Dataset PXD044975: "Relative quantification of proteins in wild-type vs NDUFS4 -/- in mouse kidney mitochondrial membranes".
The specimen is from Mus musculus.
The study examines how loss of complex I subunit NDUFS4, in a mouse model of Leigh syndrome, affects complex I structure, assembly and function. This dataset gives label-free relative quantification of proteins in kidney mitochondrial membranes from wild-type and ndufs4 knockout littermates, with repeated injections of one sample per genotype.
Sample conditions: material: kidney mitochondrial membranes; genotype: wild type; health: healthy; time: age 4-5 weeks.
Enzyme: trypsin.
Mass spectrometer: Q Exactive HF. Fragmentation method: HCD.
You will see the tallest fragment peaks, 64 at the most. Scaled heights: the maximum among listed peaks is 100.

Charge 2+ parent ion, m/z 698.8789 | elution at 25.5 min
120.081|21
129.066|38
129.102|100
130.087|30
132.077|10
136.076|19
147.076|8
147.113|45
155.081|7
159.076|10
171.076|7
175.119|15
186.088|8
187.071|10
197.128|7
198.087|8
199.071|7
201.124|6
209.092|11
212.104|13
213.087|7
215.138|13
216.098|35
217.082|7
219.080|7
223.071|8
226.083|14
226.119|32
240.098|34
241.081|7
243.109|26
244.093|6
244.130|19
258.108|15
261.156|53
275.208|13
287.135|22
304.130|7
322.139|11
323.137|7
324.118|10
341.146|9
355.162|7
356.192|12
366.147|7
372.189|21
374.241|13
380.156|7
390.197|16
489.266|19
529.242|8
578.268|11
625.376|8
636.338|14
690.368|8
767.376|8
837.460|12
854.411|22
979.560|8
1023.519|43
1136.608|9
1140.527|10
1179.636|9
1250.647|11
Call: NQLLRPDADLNK (firm, 99%)
Mods: none; Molecular formula: C59H101N19O20; Monoisotopic mass: 1395.7470 Da; Explained intensity: 41%; Backbone bonds with an ion: 8 of 11; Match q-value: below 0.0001; Taxon: Mus musculus; Observed mass: 1395.743 Da; Specificity: one end was not made by the enzyme
Fragment ions: y1-H2O = 129.102; y1-NH3 = 130.087; y1 = 147.113; b2-NH3 = 226.083; b2 = 243.109; y2-NH3 = 244.130; y2 = 261.156; b3 = 356.192; y3 = 374.241; y4 = 489.266; b5 = 625.376; precursor-NH3++ = 690.368; b7 = 837.460; b9 = 1023.519; b10 = 1136.608; b11 = 1250.647